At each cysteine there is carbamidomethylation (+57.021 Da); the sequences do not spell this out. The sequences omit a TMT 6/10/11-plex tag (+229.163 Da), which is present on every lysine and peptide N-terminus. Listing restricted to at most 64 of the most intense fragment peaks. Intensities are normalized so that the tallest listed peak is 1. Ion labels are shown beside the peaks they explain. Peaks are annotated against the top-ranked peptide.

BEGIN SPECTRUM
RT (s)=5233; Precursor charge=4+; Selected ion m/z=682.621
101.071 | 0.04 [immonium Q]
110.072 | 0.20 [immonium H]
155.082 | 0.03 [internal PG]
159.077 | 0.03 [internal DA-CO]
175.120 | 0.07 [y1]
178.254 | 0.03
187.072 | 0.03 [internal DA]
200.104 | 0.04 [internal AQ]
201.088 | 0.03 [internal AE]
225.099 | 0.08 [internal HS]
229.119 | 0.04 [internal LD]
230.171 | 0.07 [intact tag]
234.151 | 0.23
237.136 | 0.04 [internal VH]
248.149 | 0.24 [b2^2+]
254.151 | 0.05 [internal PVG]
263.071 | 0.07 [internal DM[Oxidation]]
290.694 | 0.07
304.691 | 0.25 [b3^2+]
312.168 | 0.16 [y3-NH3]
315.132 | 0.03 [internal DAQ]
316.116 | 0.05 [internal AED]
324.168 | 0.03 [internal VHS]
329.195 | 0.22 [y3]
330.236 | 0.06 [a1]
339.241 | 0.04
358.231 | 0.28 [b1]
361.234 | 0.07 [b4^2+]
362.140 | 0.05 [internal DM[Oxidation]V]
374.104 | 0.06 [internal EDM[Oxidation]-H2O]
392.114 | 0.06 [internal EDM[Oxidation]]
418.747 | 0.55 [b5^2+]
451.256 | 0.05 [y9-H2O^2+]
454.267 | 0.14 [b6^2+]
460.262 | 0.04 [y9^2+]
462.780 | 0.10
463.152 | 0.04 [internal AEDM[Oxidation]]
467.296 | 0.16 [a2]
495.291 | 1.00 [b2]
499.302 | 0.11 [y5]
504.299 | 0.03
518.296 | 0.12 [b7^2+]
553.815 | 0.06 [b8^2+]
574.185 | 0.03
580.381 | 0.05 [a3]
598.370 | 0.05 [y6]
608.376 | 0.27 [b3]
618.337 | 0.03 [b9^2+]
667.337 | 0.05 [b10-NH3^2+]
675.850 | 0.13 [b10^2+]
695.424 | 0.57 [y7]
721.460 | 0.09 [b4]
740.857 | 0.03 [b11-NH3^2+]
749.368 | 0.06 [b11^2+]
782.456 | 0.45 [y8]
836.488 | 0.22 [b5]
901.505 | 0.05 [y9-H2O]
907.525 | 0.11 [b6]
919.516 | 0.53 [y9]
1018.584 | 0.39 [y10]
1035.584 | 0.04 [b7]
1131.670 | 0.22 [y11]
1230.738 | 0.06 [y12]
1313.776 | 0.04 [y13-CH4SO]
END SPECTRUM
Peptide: QHLLDAQAEDM[Oxidation]VIVHSPVGLPGR (very strong)
Modified residues: oxidation on M11
Elemental formula: C116[13C]4H196N33[15N]O36S
Monoisotopic mass: 2726.4377 Da
Bonds covered: 20 of 22
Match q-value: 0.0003
Precursor neutral mass: 2726.455 Da
Order taken from the database: G19-L20, P21-G22

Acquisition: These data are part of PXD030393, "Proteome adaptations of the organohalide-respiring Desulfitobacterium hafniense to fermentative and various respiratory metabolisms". The origin of the sample is Desulfitobacterium hafniense DCB-2. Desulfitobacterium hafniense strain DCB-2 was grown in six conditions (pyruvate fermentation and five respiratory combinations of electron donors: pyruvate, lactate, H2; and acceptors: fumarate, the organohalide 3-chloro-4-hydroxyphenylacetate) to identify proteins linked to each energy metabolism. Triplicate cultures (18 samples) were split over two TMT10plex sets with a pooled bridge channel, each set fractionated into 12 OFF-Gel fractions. Protease for the digest: trypsin. Instrument = Orbitrap Fusion Lumos; fragmentation = HCD.